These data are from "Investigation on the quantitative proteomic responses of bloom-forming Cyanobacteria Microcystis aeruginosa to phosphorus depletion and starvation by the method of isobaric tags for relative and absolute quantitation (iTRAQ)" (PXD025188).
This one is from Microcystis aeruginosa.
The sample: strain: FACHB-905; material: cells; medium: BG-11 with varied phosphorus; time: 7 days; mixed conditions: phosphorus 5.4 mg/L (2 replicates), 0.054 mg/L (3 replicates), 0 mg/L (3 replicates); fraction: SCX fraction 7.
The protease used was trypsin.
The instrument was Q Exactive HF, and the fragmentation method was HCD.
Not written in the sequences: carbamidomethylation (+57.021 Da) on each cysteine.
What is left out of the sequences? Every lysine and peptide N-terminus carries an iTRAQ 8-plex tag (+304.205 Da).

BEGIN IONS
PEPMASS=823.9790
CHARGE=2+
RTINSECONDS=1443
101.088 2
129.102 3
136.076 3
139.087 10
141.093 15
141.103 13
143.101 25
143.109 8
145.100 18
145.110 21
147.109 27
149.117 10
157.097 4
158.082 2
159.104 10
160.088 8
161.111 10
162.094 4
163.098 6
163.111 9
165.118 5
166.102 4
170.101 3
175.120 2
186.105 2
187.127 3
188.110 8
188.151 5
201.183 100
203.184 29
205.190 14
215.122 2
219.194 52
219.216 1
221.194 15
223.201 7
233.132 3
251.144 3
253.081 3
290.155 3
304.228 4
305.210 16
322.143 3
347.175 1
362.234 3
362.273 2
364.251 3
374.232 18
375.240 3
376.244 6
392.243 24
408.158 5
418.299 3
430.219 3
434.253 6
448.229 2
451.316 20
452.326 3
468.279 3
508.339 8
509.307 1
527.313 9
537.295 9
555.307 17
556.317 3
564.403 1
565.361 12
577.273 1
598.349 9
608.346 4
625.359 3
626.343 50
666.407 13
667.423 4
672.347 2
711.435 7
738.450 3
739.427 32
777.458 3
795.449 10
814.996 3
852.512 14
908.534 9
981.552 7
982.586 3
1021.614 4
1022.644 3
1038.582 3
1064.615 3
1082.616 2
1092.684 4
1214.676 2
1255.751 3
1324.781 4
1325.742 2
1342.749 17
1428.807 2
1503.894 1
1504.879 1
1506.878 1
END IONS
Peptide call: SYAIIETGGK, confident, 99%
Explained intensity: 31%
Bonds covered: 9 of 9
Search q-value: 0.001
Protein: Large ribosomal subunit protein bL21 (rplU, B0JQG4)
Location: 2-11
Protein's organism: Microcystis aeruginosa
Neutral mass: 1645.943 Da
Peak labels:
m/z 136.076: imm. Y
m/z 305.210: whole tag
m/z 364.251: a1
m/z 392.243: b1
m/z 451.316: y1
m/z 508.339: y2
m/z 527.313: a2
m/z 537.295: b2-H2O
m/z 555.307: b2
m/z 565.361: y3
m/z 598.349: a3
m/z 626.343: b3
m/z 666.407: y4
m/z 711.435: a4
m/z 739.427: b4
m/z 795.449: y5
m/z 852.512: b5
m/z 908.534: y6
m/z 981.552: b6
m/z 1021.614: y7